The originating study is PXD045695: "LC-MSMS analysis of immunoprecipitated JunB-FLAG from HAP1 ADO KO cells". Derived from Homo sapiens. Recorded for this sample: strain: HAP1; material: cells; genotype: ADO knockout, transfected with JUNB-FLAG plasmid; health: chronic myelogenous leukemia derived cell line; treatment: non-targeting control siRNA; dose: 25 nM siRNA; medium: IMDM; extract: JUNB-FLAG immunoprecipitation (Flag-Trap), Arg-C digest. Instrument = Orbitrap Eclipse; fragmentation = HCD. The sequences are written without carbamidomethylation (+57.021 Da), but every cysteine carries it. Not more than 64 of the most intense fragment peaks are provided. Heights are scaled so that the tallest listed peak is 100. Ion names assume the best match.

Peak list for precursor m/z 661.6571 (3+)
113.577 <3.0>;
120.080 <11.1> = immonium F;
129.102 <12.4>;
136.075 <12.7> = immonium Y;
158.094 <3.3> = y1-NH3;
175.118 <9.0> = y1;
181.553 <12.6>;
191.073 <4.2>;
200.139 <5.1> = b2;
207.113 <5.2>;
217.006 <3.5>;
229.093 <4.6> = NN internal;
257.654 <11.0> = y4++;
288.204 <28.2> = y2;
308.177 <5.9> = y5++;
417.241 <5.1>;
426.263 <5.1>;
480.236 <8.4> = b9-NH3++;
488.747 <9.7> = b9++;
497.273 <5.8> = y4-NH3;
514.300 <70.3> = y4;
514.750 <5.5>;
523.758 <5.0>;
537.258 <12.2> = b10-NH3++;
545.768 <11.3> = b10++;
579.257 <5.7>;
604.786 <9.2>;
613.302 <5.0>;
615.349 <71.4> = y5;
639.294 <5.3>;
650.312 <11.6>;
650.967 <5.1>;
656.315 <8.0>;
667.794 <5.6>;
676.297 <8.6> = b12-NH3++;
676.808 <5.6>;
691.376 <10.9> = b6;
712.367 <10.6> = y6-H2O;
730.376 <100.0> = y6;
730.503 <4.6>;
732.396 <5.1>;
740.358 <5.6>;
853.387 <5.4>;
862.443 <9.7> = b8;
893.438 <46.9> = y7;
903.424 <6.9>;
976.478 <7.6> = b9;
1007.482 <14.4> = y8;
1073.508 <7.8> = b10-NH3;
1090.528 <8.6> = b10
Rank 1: KAKSFEGNNNYDTPELR [0.99]
Formula: C85H131N25O30
Intensity explained: 77%
Bonds covered: 10 of 16
Protein match: Neuropilin-1 (NRP1, O14786)
Position in protein: 536-552
Measured neutral mass: 1981.949 Da
Order not shown by the fragments: K1-A2, K3-E6, G7-N8, P14-E15